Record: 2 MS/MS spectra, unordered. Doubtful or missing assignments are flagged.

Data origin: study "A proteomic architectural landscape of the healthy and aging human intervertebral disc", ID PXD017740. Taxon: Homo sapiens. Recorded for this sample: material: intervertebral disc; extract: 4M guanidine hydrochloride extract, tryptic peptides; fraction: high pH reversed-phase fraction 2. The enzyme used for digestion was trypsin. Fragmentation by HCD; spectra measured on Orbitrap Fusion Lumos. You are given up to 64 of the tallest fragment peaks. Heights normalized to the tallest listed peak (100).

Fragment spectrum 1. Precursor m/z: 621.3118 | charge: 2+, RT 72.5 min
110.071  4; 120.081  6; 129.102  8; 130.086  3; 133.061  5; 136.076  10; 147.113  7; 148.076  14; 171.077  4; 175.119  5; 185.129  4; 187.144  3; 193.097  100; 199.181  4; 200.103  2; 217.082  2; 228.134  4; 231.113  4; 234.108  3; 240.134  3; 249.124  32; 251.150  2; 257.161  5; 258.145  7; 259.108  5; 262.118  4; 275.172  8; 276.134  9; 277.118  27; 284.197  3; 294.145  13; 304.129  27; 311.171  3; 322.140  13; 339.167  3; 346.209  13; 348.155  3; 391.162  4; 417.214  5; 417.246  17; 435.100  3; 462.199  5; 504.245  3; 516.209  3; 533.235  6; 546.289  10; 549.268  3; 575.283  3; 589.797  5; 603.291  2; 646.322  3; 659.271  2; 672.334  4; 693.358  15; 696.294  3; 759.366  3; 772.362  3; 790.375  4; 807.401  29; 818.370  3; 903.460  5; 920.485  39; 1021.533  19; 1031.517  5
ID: (cam)-YTLNFEAAQK [medium]
Peak identities:
m/z 120.081: immonium F
m/z 129.102: y1-H2O
m/z 130.086: y1-NH3
m/z 136.076: immonium Y
m/z 147.113: y1
m/z 193.097: a1
m/z 200.103: int AQ
m/z 228.134: int LN
m/z 249.124: int FE-CO
m/z 257.161: y2-H2O
m/z 258.145: y2-NH3
m/z 259.108: int FE-H2O
m/z 262.118: int NF
m/z 275.172: y2
m/z 277.118: int FE
m/z 294.145: a2
m/z 304.129: b2-H2O
m/z 322.140: b2
m/z 346.209: y3
m/z 348.155: int FEA
m/z 391.162: int NFE
m/z 417.214: b3-H2O
m/z 417.246: y4
m/z 462.199: int NFEA
m/z 504.245: int LNFE
m/z 546.289: y5
m/z 549.268: b4
m/z 693.358: y6
m/z 790.375: y7-NH3
m/z 807.401: y7
m/z 903.460: y8-NH3
m/z 920.485: y8
m/z 1021.533: y9

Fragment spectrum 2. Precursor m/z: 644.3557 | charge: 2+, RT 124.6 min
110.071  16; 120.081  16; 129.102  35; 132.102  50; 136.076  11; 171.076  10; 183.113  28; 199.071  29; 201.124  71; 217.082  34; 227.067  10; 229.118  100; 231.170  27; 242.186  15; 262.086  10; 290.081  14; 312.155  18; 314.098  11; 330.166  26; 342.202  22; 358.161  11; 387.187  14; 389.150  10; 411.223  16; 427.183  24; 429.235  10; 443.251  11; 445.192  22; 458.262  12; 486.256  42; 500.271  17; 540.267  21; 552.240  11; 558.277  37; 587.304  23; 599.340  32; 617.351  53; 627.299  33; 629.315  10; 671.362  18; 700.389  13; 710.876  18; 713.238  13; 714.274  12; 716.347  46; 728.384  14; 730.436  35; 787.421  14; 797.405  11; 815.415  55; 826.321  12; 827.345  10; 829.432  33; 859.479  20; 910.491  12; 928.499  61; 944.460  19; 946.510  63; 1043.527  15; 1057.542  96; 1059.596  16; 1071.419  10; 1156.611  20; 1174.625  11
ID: LDISEIKEEVL [high]
Peak identities:
m/z 132.102: y1
m/z 199.071: int SE-H2O
m/z 201.124: a2
m/z 217.082: int SE
m/z 229.118: b2
m/z 231.170: y2
m/z 242.186: int IK
m/z 312.155: int ISE-H2O
m/z 330.166: int ISE
m/z 342.202: b3
m/z 358.161: int EEV
m/z 387.187: int KEE
m/z 411.223: b4-H2O
m/z 429.235: b4
m/z 443.251: int ISEI
m/z 445.192: int DISE
m/z 458.262: int SEIK
m/z 486.256: int KEEV
m/z 500.271: int EIKE
m/z 540.267: b5-H2O
m/z 558.277: b5
m/z 599.340: y5-H2O
m/z 617.351: y5
m/z 671.362: b6
m/z 730.436: y6
m/z 859.479: y7
m/z 910.491: b8-H2O
m/z 928.499: b8
m/z 946.510: y8
m/z 1057.542: b9
m/z 1059.596: y9
m/z 1156.611: b10
m/z 1174.625: y10